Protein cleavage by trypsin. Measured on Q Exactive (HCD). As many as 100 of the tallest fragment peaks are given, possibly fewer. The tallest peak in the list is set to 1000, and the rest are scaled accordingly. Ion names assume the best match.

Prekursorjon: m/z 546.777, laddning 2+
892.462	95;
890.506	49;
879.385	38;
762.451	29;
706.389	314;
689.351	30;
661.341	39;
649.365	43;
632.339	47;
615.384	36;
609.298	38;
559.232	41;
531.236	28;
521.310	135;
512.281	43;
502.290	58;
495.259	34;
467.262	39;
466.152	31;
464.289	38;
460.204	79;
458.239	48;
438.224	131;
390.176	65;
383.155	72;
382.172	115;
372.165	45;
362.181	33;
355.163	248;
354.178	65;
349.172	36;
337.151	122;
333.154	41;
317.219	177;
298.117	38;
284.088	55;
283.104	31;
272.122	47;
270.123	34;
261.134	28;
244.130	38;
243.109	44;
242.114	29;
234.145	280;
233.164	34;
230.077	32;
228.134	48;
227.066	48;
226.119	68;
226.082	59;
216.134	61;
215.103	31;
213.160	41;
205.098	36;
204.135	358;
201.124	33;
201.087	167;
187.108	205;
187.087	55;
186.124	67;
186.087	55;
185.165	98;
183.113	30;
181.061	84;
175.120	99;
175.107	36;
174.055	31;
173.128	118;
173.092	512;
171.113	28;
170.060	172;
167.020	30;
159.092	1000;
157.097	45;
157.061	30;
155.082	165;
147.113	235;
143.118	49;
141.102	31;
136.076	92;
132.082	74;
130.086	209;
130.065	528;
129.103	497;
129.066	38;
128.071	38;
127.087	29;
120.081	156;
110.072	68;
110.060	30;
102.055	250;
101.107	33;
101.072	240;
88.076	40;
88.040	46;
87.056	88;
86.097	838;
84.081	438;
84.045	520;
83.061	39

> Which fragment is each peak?
147.113 (y1); 204.135 (y2); 317.219 (y3); 464.289 (y4); 521.310 (y5); 649.365 (y6); 706.389 (y7); 892.462 (y8); 201.087 (b2); 129.103 (y1-H2O); 130.086 (y1-NH3); 186.124 (y2-H2O); 187.108 (y2-NH3); 632.339 (y6-NH3); 438.224 (y8-NH3^2); 173.092 (a2); 143.118 (IG-CO internal); 171.113 (IG internal); 186.087 (GQ internal); 205.098 (GF internal); 243.109 (GQG internal); 333.154 (QGF internal); 372.165 (WGQ internal); 390.176 (GQGF internal); 84.045 (imm. E-H2O); 84.081 (imm. K-NH3); 86.097 (imm. L/I); 101.072 (imm. Q); 101.107 (imm. K); 102.055 (imm. E); 120.081 (imm. F); 159.092 (imm. W)

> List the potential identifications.
1. AEWGQGFIGK [secure]